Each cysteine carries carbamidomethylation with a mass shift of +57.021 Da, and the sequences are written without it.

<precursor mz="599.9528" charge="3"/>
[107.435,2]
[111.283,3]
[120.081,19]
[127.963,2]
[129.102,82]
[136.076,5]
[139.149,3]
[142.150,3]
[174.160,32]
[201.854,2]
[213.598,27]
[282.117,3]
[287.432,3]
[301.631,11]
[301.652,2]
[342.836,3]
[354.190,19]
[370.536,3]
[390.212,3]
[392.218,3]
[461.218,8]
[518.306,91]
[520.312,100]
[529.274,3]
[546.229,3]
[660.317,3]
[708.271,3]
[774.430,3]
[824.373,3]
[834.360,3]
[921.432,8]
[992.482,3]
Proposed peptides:
1. SGHYTLFAPTNDAFEK - probable
Monoisotopic mass: 1796.8370 Da
Error: -0.2 ppm
Bonds covered: 5 of 15
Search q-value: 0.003
Explained peaks:
120.081,immonium F
129.102,y1-H2O
136.076,immonium Y
282.117,b3
461.218,y8(2+)
546.229,b5
824.373,y7
921.432,y8
992.482,y9

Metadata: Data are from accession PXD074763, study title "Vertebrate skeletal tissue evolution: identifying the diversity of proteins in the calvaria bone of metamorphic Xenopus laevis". Source species: Xenopus laevis. Conditions of this sample: material: calvaria bone (frontoparietal); time: stage NF60 (metamorphic tadpole). Enzyme: trypsin. Instrument | Q Exactive HF-X. Fragments with a clear isotope pattern were recalculated as singly charged ions.